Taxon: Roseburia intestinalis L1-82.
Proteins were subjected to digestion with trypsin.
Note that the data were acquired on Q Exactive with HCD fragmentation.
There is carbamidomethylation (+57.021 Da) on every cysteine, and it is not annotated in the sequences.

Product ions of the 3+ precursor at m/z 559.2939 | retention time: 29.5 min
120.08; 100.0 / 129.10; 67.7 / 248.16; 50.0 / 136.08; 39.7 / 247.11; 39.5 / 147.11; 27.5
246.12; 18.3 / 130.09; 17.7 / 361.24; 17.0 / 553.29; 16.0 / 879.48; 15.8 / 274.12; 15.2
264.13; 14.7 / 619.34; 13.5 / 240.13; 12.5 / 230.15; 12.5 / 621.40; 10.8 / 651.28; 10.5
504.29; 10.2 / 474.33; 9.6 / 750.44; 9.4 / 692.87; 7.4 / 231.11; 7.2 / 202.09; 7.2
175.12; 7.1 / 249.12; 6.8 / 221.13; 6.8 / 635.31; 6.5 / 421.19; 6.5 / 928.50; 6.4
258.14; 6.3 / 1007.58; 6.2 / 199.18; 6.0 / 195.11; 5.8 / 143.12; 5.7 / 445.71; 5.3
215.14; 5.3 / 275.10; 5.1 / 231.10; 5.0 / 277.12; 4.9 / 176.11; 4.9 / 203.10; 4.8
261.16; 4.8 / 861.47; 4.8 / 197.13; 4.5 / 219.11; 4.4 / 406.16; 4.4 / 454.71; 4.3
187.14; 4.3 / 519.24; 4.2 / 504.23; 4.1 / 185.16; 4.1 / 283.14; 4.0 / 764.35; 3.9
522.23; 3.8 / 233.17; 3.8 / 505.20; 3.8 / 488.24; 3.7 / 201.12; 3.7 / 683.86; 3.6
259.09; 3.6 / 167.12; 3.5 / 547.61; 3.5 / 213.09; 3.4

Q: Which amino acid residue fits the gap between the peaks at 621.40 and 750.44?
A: That is a gap of 129.04, so it matches glutamate (E) (residue mass 129.04).

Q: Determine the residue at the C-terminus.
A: Lysine, written K.

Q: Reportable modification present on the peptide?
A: No, there is none to report.

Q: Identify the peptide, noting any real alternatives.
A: QYFTEKEEFLITK - near certain, 99%

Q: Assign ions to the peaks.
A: [(120.08, "imm(F)"), (129.10, "y1-H2O"), (130.09, "y1-NH3"), (136.08, "imm(Y)"), (147.11, "y1"), (187.14, "internal-IT-CO"), (197.13, "internal-IT-H2O"), (203.10, "internal-TE-CO"), (213.09, "internal-TE-H2O"), (215.14, "internal-IT"), (221.13, "internal-FT-CO"), (230.15, "y2-H2O"), (231.10, "internal-TE"), (231.11, "internal-FT-H2O"), (233.17, "internal-FL-CO"), (240.13, "internal-EK-H2O"), (248.16, "y2"), (249.12, "internal-FT"), (258.14, "internal-EK"), (259.09, "internal-EE"), (261.16, "internal-FL"), (264.13, "a2"), (274.12, "b2-H2O"), (275.10, "b2-NH3"), (277.12, "internal-EF"), (361.24, "y3"), (406.16, "internal-EEF"), (421.19, "b3-H2O"), (454.71, "b7-H2O^2"), (474.33, "y4"), (488.24, "internal-TEKE"), (504.29, "y8^2"), (519.24, "internal-EEFL"), (522.23, "b4-H2O"), (553.29, "precursor-H2O^3"), (619.34, "y10^2"), (621.40, "y5"), (651.28, "b5-H2O"), (683.86, "y11-H2O^2"), (692.87, "y11^2"), (750.44, "y6"), (861.47, "y7-H2O"), (879.48, "y7"), (1007.58, "y8")]

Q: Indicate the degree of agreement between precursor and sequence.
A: Theoretical m/z = 559.2908, thus error = +5.6 ppm.

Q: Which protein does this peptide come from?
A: Radical SAM-linked protein (RIL182_01898, C7G7S6), residues 138 to 150.

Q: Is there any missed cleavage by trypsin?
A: No cut occurred after K6, so the count is 1.

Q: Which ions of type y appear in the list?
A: y1, y2, y3, y4, y5, y6, y7, y8, y10 and y11.